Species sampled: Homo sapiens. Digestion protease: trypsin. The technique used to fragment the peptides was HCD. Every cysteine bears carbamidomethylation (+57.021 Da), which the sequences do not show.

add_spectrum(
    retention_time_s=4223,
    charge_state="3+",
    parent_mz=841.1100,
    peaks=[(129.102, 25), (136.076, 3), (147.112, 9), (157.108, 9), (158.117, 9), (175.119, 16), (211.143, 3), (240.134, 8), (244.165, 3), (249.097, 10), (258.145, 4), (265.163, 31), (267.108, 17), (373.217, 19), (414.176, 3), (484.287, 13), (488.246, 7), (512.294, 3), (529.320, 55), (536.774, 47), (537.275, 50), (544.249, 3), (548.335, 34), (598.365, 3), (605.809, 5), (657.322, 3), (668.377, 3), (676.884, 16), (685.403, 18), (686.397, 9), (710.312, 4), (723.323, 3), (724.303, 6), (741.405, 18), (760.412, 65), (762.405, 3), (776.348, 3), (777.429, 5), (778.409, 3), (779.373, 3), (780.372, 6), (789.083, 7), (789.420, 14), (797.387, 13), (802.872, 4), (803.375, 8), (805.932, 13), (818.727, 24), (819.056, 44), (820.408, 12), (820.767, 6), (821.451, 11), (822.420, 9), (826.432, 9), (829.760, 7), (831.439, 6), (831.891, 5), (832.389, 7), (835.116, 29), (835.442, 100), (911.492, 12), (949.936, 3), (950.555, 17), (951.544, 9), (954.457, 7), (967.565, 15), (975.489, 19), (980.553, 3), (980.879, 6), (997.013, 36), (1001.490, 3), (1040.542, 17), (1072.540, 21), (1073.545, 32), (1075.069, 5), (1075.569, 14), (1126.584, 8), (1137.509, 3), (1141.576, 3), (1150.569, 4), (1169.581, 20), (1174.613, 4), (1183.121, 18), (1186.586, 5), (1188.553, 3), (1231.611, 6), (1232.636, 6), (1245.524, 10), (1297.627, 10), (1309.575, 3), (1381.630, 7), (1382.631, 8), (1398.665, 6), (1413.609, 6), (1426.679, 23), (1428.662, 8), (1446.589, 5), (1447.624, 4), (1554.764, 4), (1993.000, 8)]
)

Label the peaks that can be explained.
175.119 [y1 +R], 373.217 [y3 +PT], 529.320 [y4 +R], 265.163 [y4++], 967.565 [y8], 484.287 [y8++], 548.335 [y9++ +K], 676.884 [y11++ +QE], 741.405 [y12++ +E], 805.932 [y13++ +E], 1126.584 [y20++], 1183.121 [y21++ +I], 789.083 [y21+++], 598.365 [b6], 685.403 [b7 +S], 911.492 [b9 +PE], 1040.542 [b10 +E], 1169.581 [b11 +E], 1297.627 [b12 +Q], 1426.679 [b13 +E], 1554.764 [b14 +K], 1993.000 [b18], 997.013 [b18++], 1075.069 [b19++ +R], 157.108 [y1-H2O], 512.294 [y4-NH3], 1174.613 [y21-NH3++], 668.377 [b7-NH3], 1141.576 [a11], 835.116 [precursor-H2O+++], 835.442 [precursor-NH3+++], 211.143 [internal-PI], 240.134 [internal-EK-H2O], 258.145 [internal-EK], 789.420 [y21+++ isotope]

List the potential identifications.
{"RILGSASPEEEQEKPILDRPTR": "almost certain, 99%"}